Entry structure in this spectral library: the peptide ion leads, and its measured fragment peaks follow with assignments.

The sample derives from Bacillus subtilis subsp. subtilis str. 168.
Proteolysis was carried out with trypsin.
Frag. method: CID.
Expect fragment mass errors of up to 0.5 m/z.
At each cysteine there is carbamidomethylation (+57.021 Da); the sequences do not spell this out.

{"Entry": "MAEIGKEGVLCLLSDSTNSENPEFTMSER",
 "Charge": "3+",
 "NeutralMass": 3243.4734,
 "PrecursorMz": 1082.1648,
 "mz_values": [1830.89, 1536.15, 1463.18, 1457.42, 1453.84, 1441.74, 1440.62, 1428.54, 1420.42, 1419.30, 1416.85, 1415.79, 1414.66, 1411.88, 1410.93, 1400.99, 1392.94, 1363.24, 1355.02, 1353.38, 1328.91, 1327.65, 1326.66, 1318.04, 1313.27, 1312.12, 1303.84, 1302.98, 1301.73, 1296.11, 1285.00, 1241.79, 1240.71, 1239.56, 1238.53, 1230.62, 1229.51, 1220.68, 1189.63, 1188.47, 1165.82, 1164.48, 1155.89, 1147.75, 1134.39, 1125.72, 1125.04, 1117.32, 1116.36, 1112.71, 1111.55, 1110.53, 1109.63, 1108.19, 1100.37, 1069.17, 1068.42, 1065.59, 1064.56, 1060.25, 1059.05, 1056.24, 1037.84, 1029.81, 1028.87, 1027.82, 1026.79, 1015.73, 1003.56, 1001.71, 998.54, 997.53, 996.51, 995.12, 993.39, 978.33, 975.44, 963.79, 960.17, 952.28, 945.70, 923.17, 916.58, 915.60, 911.06, 907.84, 897.53, 894.21, 886.83, 876.05, 871.22, 844.55, 818.40, 815.09, 771.62, 770.52, 721.45, 623.30, 522.21, 391.27],
 "intensity_values": [10, 17, 12, 8, 8, 13, 12, 16, 18, 25, 10, 20, 23, 8, 9, 16, 10, 9, 9, 8, 12, 15, 18, 8, 9, 30, 8, 17, 15, 13, 8, 10, 10, 21, 11, 8, 9, 8, 10, 19, 23, 7, 8, 9, 9, 30, 22, 20, 17, 10, 30, 39, 11, 8, 7, 10, 18, 22, 25, 27, 17, 12, 9, 19, 25, 8, 10, 7, 27, 11, 10, 51, 100, 8, 13, 7, 24, 7, 14, 7, 12, 7, 10, 32, 8, 8, 7, 8, 8, 9, 8, 8, 8, 15, 9, 20, 9, 33, 18, 9],
 "ann": ["y16", "b28^2+", "", "y26^2+", "", "y12 M+1", "y12", "", "", "", "", "b13 M+1", "b13", "", "", "y25^2+", "", "", "", "b25-H2O^2+", "", "y11 M+1", "y11", "", "", "", "", "", "b12", "", "", "", "y10 M+1", "y10", "b23^2+", "", "", "", "b11 M+1", "b11", "y20^2+", "", "", "", "", "", "b21^2+", "", "", "", "y9 M+1", "y9", "", "", "", "", "b20^2+", "", "", "", "b20-H2O^2+", "", "", "", "", "", "", "", "b19^2+", "", "", "y8 M+1", "y8", "", "", "y8-H2O", "", "", "b18^2+", "", "", "", "b9 M+1", "b9", "", "", "b9-H2O", "b17-H2O^2+", "", "", "", "", "", "y14^2+", "y6 M+1", "y6", "", "y5", "y4", "y3"]}
Confidence in the match: confident

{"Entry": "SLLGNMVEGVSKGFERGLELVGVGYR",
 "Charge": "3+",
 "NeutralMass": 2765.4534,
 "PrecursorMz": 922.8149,
 "mz_values": [1289.50, 1284.98, 1284.14, 1275.45, 1245.96, 1228.37, 1227.55, 1219.59, 1218.58, 1215.88, 1206.91, 1199.06, 1193.77, 1191.74, 1185.94, 1142.34, 1141.55, 1133.91, 1132.89, 1124.81, 1121.14, 1106.64, 1105.46, 1104.82, 1100.52, 1095.88, 1090.89, 1085.63, 1081.70, 1080.74, 1077.39, 1076.49, 1073.97, 1067.66, 1063.85, 1062.83, 1058.96, 1057.74, 1053.28, 1044.65, 1043.74, 1041.81, 1032.52, 1031.50, 1030.48, 1027.79, 1026.93, 1018.89, 1017.87, 1009.41, 1001.83, 996.59, 984.75, 980.67, 979.50, 977.55, 963.21, 962.36, 957.92, 953.63, 911.33, 909.85, 907.93, 905.68, 904.79, 902.27, 901.41, 898.37, 894.64, 893.96, 892.79, 889.50, 887.70, 886.73, 885.19, 884.42, 878.66, 877.90, 873.68, 865.89, 858.93, 857.62, 856.55, 855.55, 854.16, 853.20, 850.84, 844.75, 841.60, 840.86, 829.72, 819.72, 818.88, 815.89, 812.76, 805.85, 799.82, 794.40, 776.72, 763.59],
 "intensity_values": [6, 19, 30, 9, 7, 35, 79, 14, 10, 18, 6, 30, 7, 7, 6, 34, 19, 7, 11, 7, 6, 10, 8, 9, 7, 9, 6, 6, 7, 11, 34, 75, 5, 5, 8, 10, 8, 6, 10, 7, 7, 7, 8, 6, 6, 25, 84, 7, 14, 9, 6, 6, 6, 7, 10, 7, 19, 72, 6, 6, 11, 8, 8, 8, 14, 12, 10, 7, 6, 14, 9, 9, 6, 9, 12, 40, 6, 6, 7, 8, 6, 15, 100, 7, 6, 9, 10, 6, 6, 7, 6, 8, 37, 6, 6, 6, 12, 8, 27, 8],
 "ann": ["", "", "y24^2+", "", "", "", "y23^2+", "", "y11", "", "", "", "", "", "", "", "y21^2+", "", "", "", "", "", "", "", "", "", "", "", "", "", "", "y20^2+", "", "", "", "", "b20^2+", "", "", "", "", "", "", "", "", "", "y19^2+", "", "", "", "", "", "", "", "", "", "", "y18^2+", "", "", "", "", "", "", "", "", "b9", "", "", "", "", "", "", "", "", "y16^2+ or b9-NH3", "", "", "", "", "", "", "y24^3+", "", "", "b16^2+", "", "", "", "", "", "", "", "", "", "", "", "", "y14^2+", "y7"]}
Confidence in the match: confident

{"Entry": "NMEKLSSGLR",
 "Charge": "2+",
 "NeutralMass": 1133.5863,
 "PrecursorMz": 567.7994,
 "mz_values": [960.55, 909.60, 891.70, 890.67, 889.65, 872.58, 761.60, 760.60, 748.57, 745.84, 728.59, 727.54, 707.53, 704.55, 703.65, 693.46, 692.42, 685.79, 669.57, 655.27, 633.49, 632.45, 617.46, 616.44, 599.40, 598.35, 586.37, 581.48, 575.85, 559.89, 559.23, 556.34, 555.44, 551.52, 550.54, 547.29, 546.31, 545.35, 544.01, 542.51, 541.67, 536.60, 535.43, 533.46, 532.40, 526.70, 520.37, 519.38, 515.98, 514.33, 511.06, 507.07, 505.48, 504.77, 503.35, 502.66, 501.84, 496.87, 495.92, 493.54, 492.89, 491.75, 490.98, 487.33, 486.39, 485.67, 484.68, 482.31, 481.55, 478.03, 469.39, 458.40, 455.61, 445.33, 443.49, 441.20, 436.44, 432.33, 427.32, 417.85, 396.42, 389.31, 380.87, 376.21, 375.21, 371.33, 358.15, 357.18, 346.67, 345.29, 341.13, 340.05, 288.20, 247.18, 246.09, 240.20, 229.00, 222.19, 218.08, 170.17],
 "intensity_values": [2, 2, 2, 13, 35, 2, 16, 39, 3, 2, 2, 2, 1, 2, 4, 4, 11, 9, 2, 2, 18, 66, 4, 14, 6, 8, 2, 1, 2, 43, 100, 2, 6, 2, 23, 2, 3, 2, 2, 2, 3, 2, 1, 1, 2, 2, 10, 58, 7, 2, 18, 2, 2, 4, 4, 3, 2, 1, 5, 2, 2, 2, 4, 2, 7, 2, 1, 1, 2, 1, 2, 2, 2, 8, 4, 3, 13, 10, 1, 2, 2, 1, 6, 2, 15, 2, 6, 3, 2, 5, 2, 2, 1, 2, 12, 5, 6, 2, 5, 4],
 "ann": ["", "", "", "y8 M+1", "y8", "", "y7 M+1", "y7", "", "", "", "", "", "", "", "", "", "", "", "", "y6 M+1", "y6", "b5 M+1", "b5", "", "b5-H2O", "", "", "", "", "p-H2O^2+", "", "", "", "", "", "", "", "", "", "", "", "", "", "", "", "y5 M+1", "y5", "", "", "y9^2+", "", "", "", "b4", "", "", "", "", "", "", "", "", "b4-NH3 M+1", "b4-NH3", "", "", "", "", "", "", "", "", "y8^2+", "", "", "y8-H2O^2+", "y4", "", "", "", "", "y7^2+", "b3 M+1", "b3", "", "b3-NH3", "b3-H2O", "", "y3", "", "", "", "", "b2", "", "", "", "a2", ""]}
Confidence in the match: confident